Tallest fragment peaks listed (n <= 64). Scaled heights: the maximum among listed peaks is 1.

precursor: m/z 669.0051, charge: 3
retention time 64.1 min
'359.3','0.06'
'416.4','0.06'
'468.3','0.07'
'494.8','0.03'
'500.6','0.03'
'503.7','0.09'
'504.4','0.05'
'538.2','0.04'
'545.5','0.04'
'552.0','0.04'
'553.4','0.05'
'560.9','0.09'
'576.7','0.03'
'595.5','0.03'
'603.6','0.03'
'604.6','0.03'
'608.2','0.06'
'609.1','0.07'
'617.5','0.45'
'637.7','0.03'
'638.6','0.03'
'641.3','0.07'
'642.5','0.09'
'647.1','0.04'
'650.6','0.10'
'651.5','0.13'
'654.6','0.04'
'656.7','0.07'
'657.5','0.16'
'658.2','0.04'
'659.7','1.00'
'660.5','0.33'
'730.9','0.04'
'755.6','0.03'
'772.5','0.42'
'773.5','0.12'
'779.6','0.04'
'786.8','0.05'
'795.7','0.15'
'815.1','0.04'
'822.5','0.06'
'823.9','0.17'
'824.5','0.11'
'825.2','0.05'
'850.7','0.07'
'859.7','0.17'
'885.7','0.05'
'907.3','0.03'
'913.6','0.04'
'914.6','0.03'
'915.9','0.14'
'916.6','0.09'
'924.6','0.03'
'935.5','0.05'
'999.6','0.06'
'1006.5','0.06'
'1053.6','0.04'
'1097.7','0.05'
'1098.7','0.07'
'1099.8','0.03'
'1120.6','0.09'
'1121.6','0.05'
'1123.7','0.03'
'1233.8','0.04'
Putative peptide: M(ox)ATGTSGAELANIINEGALR
Probability: 99%
Modifications: oxidation on M1
Chemical formula: C82H141N25O31S
Calculated monoisotopic mass: 2003.9946 Da
Share of listed intensity explained: 64%
Backbone bonds with an ion: 11 of 19
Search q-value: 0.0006
Protein's organism: Butyrivibrio fibrisolvens
Annotated peaks: 416.4: y4; 468.3: b10^2+; 503.7: b11^2+; 545.5: y5; 560.9: b12^2+; 617.5: b13^2+; 642.5: y6-NH3; 659.7: y6; 660.5: y6 13C; 772.5: y7; 773.5: y7 13C; 795.7: b16^2+; 822.5: b9; 823.9: b17^2+; 859.7: b18^2+; 885.7: y8; 915.9: b19^2+; 935.5: b10; 999.6: y9; 1006.5: b11; 1120.6: b12; 1121.6: b12 13C; 1233.8: b13

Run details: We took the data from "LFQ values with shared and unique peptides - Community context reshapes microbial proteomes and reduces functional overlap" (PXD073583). Conditions of this sample: medium: YCFA medium. The protease here was trypsin. Method used for fragmentation: CID. MS2 resolution: low (0.5 m/z tolerance).